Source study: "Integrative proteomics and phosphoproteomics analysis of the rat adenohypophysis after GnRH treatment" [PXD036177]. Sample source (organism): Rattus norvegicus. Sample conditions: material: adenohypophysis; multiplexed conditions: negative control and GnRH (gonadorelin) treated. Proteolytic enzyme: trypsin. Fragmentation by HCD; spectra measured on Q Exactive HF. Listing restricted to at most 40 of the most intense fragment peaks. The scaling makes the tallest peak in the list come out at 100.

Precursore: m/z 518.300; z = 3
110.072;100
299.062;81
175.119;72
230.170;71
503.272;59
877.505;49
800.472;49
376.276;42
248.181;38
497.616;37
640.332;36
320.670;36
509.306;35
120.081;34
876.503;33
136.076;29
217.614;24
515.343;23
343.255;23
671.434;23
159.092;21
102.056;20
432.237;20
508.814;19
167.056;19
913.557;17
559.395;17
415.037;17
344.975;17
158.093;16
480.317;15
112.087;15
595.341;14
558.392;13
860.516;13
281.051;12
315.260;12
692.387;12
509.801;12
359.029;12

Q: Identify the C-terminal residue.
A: Arginine, R.

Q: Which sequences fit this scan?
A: [TMT6plex]-LATVGELHAAWR, probability 99%

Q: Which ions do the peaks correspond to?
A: imm. H 110.07; y1 175.12; intact tag 230.17; y4 503.27; b6 800.47; y5 640.33; y5^2+ 320.67; b3 515.34; b1 343.26; b5 671.43; imm. W 159.09; imm. E 102.06; y3 432.24; b7 913.56; y1-17 158.09; imm. R-17 112.09; a1 315.26

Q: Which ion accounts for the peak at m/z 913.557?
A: m/z 913.557 is assigned as b7, that is, the first 7 residues (LATVGEL), charge 1+.

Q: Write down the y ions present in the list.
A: y1, y3, y4 and y5.

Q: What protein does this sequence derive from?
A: Versican core protein (Fragments) (Vcan, Q9ERB4), residues 277 to 288.